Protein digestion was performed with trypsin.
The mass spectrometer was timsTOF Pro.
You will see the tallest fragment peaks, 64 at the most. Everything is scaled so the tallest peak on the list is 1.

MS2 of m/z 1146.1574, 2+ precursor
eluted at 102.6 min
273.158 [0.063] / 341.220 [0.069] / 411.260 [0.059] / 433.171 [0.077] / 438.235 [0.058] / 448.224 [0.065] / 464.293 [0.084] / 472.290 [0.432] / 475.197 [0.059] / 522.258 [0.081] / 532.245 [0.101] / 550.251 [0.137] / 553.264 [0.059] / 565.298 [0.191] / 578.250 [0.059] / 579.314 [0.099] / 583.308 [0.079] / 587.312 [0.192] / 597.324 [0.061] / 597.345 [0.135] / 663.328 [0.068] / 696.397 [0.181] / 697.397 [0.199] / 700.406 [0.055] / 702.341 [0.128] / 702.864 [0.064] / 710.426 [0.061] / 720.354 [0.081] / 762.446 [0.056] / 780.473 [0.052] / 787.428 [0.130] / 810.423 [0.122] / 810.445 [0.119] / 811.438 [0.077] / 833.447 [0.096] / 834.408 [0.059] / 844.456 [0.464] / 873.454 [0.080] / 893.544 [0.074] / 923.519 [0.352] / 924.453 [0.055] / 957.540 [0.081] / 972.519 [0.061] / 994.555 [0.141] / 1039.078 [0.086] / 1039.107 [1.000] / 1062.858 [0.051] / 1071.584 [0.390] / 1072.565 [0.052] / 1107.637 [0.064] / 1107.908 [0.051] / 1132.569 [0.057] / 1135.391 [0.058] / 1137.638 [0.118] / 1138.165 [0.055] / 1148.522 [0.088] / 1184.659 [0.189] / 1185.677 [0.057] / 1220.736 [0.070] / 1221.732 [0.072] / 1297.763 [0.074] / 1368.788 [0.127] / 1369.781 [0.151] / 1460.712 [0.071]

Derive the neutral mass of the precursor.
(m/z − 1.00728) × 2 = 2290.300 Da.

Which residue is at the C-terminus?
R, arginine.

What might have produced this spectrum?
1. DVPGTLLNIALLNLGSLDPSLR (99%)

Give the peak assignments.
ion	m/z
y20++	1039.107
y8	844.456
y4	472.290
y10	1071.584
b9	923.519
y5	587.312
b6-H2O	565.298
y11	1184.659
b7	696.397
y13 iso1	1369.781
b10	994.555
y7	787.428
y13	1368.788
b8	810.445
parent-NH3++	1137.638
y9	957.540
b6	583.308
y12	1297.763
b12 iso1	1221.732
b12	1220.736
internal LLN	341.220
b11	1107.637
y6	700.406

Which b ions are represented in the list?
b6, b7, b8, b9, b10, b11 and b12.

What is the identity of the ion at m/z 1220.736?
Ion b12 is the peak at m/z 1220.736: the first 12 residues (DVPGTLLNIALL), charge 1+.

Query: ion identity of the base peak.
The ion observed at m/z 1039.107 is y20++. It represents the last 20 residues (PGTLLNIALLNLGSLDPSLR), charge 2+.

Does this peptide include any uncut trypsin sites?
No.